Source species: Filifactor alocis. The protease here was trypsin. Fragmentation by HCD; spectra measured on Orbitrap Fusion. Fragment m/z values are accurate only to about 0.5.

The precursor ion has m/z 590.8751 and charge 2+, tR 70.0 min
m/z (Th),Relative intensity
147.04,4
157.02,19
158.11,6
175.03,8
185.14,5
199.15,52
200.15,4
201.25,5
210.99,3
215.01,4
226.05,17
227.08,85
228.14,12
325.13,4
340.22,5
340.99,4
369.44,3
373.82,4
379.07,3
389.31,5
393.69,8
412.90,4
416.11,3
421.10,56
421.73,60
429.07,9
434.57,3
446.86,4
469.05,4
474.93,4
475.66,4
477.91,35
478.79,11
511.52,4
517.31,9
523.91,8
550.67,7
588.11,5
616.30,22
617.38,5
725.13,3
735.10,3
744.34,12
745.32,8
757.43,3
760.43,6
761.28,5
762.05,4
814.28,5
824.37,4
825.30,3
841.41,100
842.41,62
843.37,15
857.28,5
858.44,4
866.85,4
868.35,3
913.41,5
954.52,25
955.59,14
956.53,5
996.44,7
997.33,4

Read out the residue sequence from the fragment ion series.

Charge 2+ and m/z 590.8751 put the neutral mass of the precursor at 1179.736 Da.

y series read C-terminus first; origin at water plus a proton (19.018):
y1 175.03: +156.01 = R
y3 389.31: +214.28 = tentatively D + V, or L/I + T, order unknown
y4 517.31: +128.00 = K/Q
y5 616.30: +98.99 = V
y6 744.34: +128.04 = K/Q
y7 841.41: +97.07 = P
y8 954.52: +113.11 = L/I
Mass difference, last y ion to MH+: 226.22 = tentatively E + P, or L/I + L/I, order unknown

Take a proton (1.007) as the start and read the b series from the N-terminus:
b2 227.08: +226.07 = tentatively E + P, or L/I + L/I, order unknown
b3 340.22: +113.14 = L/I

Putting the steps together: [226.07 Da]LP(K/Q)V(K/Q)[214.28 Da]R. This is not a full sequence. L is written for L/I.

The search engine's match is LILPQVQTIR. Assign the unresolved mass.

226.07 Da is LI, whose residues add up to 226.168.
214.28 Da is TI, whose residues add up to 214.132.
Whole peptide: calculated 1179.734 Da, measured 1179.736.

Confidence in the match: very strong, 99%
Interpreted peaks: y1-H2O (157.02) | y1 (175.03) | a2 (199.15) | b2 (227.08) | b3 (340.22) | y3 (389.31) | y7^2+ (421.73) | y8^2+ (477.91) | y4 (517.31) | y5 (616.30) | y5 13C (617.38) | y6 (744.34) | y7-NH3 (824.37) | y7 (841.41) | y7 13C (842.41) | y8 (954.52) | y8 13C (955.59)